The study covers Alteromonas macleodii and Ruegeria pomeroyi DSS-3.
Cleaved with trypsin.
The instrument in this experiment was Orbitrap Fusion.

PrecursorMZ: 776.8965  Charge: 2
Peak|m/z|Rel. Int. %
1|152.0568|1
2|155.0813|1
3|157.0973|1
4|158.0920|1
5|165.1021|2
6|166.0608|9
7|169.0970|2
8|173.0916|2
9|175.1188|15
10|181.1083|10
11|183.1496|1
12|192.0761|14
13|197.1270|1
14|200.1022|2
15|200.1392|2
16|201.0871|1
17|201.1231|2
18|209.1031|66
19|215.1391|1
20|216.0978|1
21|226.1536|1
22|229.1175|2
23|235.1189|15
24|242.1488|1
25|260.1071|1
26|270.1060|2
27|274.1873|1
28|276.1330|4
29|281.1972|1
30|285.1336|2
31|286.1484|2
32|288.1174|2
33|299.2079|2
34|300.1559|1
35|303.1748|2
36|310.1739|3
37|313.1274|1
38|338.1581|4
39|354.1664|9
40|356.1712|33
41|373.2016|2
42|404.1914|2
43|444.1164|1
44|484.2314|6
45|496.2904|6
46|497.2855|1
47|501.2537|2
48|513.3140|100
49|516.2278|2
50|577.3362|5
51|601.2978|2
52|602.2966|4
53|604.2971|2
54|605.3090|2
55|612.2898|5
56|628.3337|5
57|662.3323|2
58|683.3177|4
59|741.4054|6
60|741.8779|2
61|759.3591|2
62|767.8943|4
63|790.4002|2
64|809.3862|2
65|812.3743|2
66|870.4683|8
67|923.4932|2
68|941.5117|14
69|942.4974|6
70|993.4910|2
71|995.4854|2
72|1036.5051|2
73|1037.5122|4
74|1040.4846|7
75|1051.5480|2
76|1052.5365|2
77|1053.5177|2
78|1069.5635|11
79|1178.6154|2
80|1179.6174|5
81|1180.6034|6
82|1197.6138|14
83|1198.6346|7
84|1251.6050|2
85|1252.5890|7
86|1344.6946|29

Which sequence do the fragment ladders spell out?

Precursor (2+) at m/z 776.8965: neutral mass 1551.778 Da.

The y series goes from the C-terminus, and its starting value is water plus a proton (19.018):
y1 175.1188: +156.1010 = R
y2 303.1748: +128.0560 = Q
y4 513.3140: +210.1392 = tentatively L/I + P, order unknown
y5 628.3337: +115.0197 = D
y7 870.4683: +242.1346 = tentatively E + L/I, or K + N, order unknown
y8 941.5117: +71.0434 = A
y9 1069.5635: +128.0518 = Q
y10 1197.6138: +128.0503 = Q
y11 1344.6946: +147.0808 = F
Gap from the last y ion to MH+: 208.09 = tentatively A + H, order unknown

b-ion ladder, read starting at the N-terminus, from a single proton (1.007):
b2 209.1031: +208.0958 = tentatively A + H, order unknown
b3 356.1712: +147.0681 = F
b4 484.2314: +128.0602 = Q
b5 612.2898: +128.0584 = Q
b6 683.3177: +71.0279 = A
b7 812.3743: +129.0566 = E
b9 1040.4846: +228.1103 = tentatively D + L/I, or E + V, or M + P, order unknown

Between the cleavages of b 812.3743 and y 628.3337, by the precursor mass: 113.08 = L/I

Together the steps give (208.0958 Da)FQQAELD(210.1392 Da)QR, with each open stretch written as its mass. Read L as L or I.

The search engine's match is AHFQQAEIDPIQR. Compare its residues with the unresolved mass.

AH accounts for the 208.0958 gap (calc. 208.096).
PI accounts for the 210.1392 gap (calc. 210.137).
Whole peptide: calculated 1551.779 Da, measured 1551.778.

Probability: 0.99
Peak identities:
y1 +R: 175.1188
y2 +Q: 303.1748
y4 +PI: 513.3140
y5 +D: 628.3337
y7 +EI: 870.4683
y8 +A: 941.5117
y9 +Q: 1069.5635
y10 +Q: 1197.6138
y11 +F: 1344.6946
b2 +AH: 209.1031
b3 +F: 356.1712
b4 +Q: 484.2314
b5 +Q: 612.2898
b6 +A: 683.3177
b7 +E: 812.3743
b9 +ID: 1040.4846
y1-NH3: 158.0920
y2-NH3: 286.1484
y4-NH3: 496.2904
y8-H2O: 923.4932
y9-H2O: 1051.5480
y9-NH3: 1052.5365
y10-H2O: 1179.6174
y10-NH3: 1180.6034
b3-H2O: 338.1581
a2: 181.1083
precursor-H2O++: 767.8943
internal AE-CO: 173.0916
internal QA: 200.1022
internal AE: 201.0871
internal ID-CO: 201.1231
internal ID: 229.1175
internal IQ: 242.1488
internal FQ: 276.1330
internal HF: 285.1336
internal FQQ: 404.1914